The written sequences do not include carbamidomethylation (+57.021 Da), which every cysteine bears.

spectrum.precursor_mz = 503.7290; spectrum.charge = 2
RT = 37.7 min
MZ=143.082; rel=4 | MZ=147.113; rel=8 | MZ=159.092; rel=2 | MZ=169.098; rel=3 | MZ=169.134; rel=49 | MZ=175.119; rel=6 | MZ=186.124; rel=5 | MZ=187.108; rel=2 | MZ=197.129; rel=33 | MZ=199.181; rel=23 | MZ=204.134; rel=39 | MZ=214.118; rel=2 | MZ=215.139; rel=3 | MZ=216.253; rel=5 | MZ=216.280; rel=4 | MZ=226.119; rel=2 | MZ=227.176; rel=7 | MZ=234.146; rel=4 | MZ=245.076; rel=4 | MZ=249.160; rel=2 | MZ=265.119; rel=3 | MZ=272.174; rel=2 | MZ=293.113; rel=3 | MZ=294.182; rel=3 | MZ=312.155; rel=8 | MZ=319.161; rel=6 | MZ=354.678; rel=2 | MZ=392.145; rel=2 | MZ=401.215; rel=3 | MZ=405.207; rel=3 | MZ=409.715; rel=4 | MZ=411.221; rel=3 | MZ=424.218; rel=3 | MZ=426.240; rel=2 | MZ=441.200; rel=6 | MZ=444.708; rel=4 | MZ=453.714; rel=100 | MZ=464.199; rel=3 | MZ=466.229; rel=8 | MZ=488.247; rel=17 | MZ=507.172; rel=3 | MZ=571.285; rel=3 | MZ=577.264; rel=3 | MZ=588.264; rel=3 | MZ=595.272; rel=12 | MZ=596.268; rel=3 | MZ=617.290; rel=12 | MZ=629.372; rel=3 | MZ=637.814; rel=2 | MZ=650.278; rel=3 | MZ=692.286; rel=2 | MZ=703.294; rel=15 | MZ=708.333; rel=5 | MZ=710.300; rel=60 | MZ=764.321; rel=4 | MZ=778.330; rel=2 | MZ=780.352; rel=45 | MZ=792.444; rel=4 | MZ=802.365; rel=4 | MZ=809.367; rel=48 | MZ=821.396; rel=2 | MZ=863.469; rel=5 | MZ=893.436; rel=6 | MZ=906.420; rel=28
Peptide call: ELNWDDSK
Estimated confidence: 90%
Mods: none | Chemical formula: C43H63N11O17 | Theoretical neutral mass: 1005.4403 Da | Precursor error: +3.1 ppm | Bonds covered: 5 of 7 | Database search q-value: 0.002 | Species: Bos taurus | Observed mass: 1005.443 Da | Order not fixed by the main ion series: E1-L2
Fragment assignments:
- 147.11: y1
- 159.09: Imm-W
- 215.14: a2
- 234.15: y2
- 464.20: y4
- 650.28: y5
- 764.32: y6
Likely co-fragmented peptide: VPVDEFDGK (2+, m/z 503.25): b2 197.13, y2 204.13, y3 319.16, b4 411.22, y4 466.23, y5 595.27, y6 710.30, b7 802.37, y7 809.37, y8 906.42

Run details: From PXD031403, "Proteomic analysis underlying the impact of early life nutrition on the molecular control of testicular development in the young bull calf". organism=Bos taurus. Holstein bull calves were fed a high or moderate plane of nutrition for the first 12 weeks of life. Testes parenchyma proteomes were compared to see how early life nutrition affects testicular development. Experimental condition: material: testes parenchyma. Proteolytic enzyme: trypsin. Peptides were fragmented with HCD and the spectra were recorded on Q Exactive.